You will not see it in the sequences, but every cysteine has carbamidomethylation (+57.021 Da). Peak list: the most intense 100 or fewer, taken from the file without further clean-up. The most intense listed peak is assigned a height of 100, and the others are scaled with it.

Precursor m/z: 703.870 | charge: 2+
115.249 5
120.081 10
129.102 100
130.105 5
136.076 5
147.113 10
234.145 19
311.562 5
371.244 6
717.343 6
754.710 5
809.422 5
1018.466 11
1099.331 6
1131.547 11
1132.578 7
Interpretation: KFLSGFQTTYSK
Estimated probability: 0.90
PTMs: none
Chemical formula: C66H99N15O19
Cleavages seen: 4 of 11
Neutral mass: 1405.725 Da
Order not shown by the fragments: K1-F2, S4-Y10
Peak assignments:
129.102 y(1)-H2O
234.145 y(2)
1018.466 y(9)
1131.547 y(10)
147.113 y(1)
120.081 Imm-F
371.244 b(3)-H2O
130.105 y(1)-H2O isotope
136.076 Imm-Y

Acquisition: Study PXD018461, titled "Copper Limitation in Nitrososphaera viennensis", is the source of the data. Species sampled: Nitrososphaera viennensis EN76. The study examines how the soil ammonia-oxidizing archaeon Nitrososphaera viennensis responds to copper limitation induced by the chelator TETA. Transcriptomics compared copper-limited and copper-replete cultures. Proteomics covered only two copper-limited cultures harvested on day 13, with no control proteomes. Sample details: strain: EN76; material: cells; treatment: copper limitation (TETA chelator); time: 13 days; extract: TRIzol protein extract. Protein digestion was performed with trypsin. Note that the instrument was Q Exactive Plus. Fragment peaks have been charge-reduced to 1+ wherever their charge could be determined.